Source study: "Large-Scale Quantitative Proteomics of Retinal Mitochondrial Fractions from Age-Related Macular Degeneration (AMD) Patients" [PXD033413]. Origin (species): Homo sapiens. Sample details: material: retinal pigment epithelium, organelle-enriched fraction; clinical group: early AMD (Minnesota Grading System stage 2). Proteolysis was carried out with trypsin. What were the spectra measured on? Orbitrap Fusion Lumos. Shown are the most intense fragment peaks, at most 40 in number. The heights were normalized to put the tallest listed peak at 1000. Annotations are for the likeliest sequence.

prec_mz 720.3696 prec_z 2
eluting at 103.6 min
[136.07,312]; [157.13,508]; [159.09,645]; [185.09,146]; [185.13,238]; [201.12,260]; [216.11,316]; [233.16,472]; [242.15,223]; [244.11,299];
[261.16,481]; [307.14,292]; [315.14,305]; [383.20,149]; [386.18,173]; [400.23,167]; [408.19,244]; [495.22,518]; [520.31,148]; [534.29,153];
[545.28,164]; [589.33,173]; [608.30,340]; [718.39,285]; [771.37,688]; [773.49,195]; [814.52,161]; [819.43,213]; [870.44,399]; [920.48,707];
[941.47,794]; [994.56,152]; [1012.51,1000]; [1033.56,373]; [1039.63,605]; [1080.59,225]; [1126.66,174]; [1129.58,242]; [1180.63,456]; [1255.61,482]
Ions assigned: 307.14 [y2] | 408.19 [y3] | 495.22 [y4] | 608.30 [y5] | 771.37 [y6] | 386.18 [y6 2+] | 870.44 [y7] | 941.47 [y8] | 1012.51 [y9] | 1255.61 [y11] | 185.13 [b2] | 242.15 [b3] | 157.13 [a2] | 201.12 [internal LS] | 216.11 [internal GW-CO] | 244.11 [internal GW] | 315.14 [internal GWA] | 136.07 [immonium Y] | 159.09 [immonium W]
Potential peptides:
- ALGWAAVYLSTC(+57.02)K [0.99]
Modified residues: carbamidomethylation on C12 | Precursor error: -2.2 ppm | Cleavages seen: 10 of 12 | Protein match: Tapasin (TAPBP, O15533) | Neutral mass: 1438.725 Da | Residues whose order the peaks leave open: A1-L2, C12-K13